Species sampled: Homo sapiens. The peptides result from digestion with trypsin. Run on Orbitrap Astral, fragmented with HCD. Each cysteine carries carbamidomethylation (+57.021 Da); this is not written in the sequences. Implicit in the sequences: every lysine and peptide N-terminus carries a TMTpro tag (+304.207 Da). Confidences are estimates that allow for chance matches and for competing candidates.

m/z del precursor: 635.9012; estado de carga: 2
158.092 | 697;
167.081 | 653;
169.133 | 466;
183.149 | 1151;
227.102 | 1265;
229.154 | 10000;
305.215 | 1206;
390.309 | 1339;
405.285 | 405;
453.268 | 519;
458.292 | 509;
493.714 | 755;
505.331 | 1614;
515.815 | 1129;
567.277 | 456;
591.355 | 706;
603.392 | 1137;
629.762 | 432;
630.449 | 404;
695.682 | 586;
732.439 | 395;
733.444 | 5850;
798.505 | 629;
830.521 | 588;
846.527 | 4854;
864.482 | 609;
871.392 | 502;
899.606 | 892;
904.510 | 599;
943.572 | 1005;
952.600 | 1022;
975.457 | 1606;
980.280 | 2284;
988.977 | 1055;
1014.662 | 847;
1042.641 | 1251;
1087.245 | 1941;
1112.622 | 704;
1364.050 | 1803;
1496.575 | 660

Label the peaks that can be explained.
y2 +PI at 229.154, b2 +IS at 505.331, b4 +VE at 733.444, b5 +L at 846.527, b6 +P at 943.572, b7 +V at 1042.641, a1 at 390.309, intact tag at 305.215

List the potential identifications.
{"ISVELPVPI": "strong"}

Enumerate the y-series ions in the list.
y2.

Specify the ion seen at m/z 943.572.
What appears at m/z 943.572 is b6, namely the first 6 residues (ISVELP), charge 1+.